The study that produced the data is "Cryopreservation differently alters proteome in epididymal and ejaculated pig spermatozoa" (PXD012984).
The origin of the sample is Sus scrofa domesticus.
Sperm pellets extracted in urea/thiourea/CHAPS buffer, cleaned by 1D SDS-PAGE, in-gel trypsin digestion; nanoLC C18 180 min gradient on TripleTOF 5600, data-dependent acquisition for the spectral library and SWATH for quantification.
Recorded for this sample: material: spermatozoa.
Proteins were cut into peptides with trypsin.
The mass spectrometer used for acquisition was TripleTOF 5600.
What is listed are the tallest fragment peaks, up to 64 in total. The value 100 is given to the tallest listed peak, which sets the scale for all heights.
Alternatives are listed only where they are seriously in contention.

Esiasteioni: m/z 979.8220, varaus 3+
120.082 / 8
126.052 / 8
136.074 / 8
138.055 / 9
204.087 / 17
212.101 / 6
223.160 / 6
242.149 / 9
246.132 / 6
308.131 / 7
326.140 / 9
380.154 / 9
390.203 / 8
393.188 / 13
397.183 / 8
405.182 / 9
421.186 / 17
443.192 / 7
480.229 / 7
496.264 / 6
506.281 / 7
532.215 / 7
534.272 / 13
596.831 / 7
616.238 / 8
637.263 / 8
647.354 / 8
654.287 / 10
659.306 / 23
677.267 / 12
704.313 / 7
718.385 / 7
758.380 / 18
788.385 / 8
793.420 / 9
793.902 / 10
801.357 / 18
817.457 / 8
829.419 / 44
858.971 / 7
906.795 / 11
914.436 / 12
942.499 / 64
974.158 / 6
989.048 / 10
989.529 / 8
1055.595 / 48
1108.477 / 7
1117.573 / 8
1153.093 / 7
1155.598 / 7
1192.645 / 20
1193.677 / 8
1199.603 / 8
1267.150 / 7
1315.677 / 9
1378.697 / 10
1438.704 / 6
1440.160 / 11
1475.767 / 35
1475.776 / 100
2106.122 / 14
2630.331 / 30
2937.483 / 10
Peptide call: YGSPGGNAQEFILQPGEHIIAVYGTYR (50%) / YGSPGGNAQEFILQPGEHILAVYGTYR (50%)
Mass alone cannot separate the I and L versions.
Neutral mass: 2936.444 Da
Peak identities (first sequence):
120.082,immonium F
136.074,immonium Y
242.149,internal LQ
390.203,internal EFI
397.183,internal PGGNA
405.182,b4
421.186,internal PGEH
443.192,internal NAQE
534.272,internal PGEHI
596.831,y10(2+)
616.238,b7-NH3
647.354,internal PGEHII
659.306,y5
704.313,b8
758.380,y6
793.420,y14-H2O(2+)
793.902,y14-NH3(2+)
829.419,y7
858.971,y15(2+)
942.499,y8
974.158,p-NH3(3+)
989.048,y17(2+)
1055.595,y9
1108.477,b11
1117.573,y19(2+)
1153.093,y20(2+)
1192.645,y10
1267.150,y23(2+)
1315.677,y24(2+)
1378.697,y12
1475.767,y13
2106.122,y18
2630.331,y24